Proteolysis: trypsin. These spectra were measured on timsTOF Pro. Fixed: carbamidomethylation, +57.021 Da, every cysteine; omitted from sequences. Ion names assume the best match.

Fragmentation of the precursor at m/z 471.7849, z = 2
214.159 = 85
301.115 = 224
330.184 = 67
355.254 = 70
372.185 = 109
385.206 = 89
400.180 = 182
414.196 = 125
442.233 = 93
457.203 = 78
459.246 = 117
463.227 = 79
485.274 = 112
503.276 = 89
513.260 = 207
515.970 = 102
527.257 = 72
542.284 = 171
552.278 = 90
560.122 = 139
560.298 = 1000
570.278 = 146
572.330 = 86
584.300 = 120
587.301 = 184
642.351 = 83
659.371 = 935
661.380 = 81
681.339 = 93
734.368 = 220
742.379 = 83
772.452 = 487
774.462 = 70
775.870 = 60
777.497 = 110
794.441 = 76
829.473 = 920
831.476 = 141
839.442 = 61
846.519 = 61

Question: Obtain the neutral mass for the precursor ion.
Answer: M = (m/z − 1.00728) × 2 = 941.555 Da.

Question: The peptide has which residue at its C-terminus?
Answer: Lysine [K].

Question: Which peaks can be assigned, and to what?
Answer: 503.276 y4, 560.298 y5 +G, 659.371 y6 +V, 330.184 y6++, 772.452 y7 +L, 829.473 y8 +G, 485.274 y4-H2O, 542.284 y5-H2O, 642.351 y6-NH3, 385.206 LVGD internal, 400.180 VGDQ internal, 414.196 GDQI internal

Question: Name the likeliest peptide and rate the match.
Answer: {"LGLVGDQIK": "confident"}

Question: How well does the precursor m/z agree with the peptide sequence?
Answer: The m/z calculates to 471.7846, so the error is +0.7 ppm.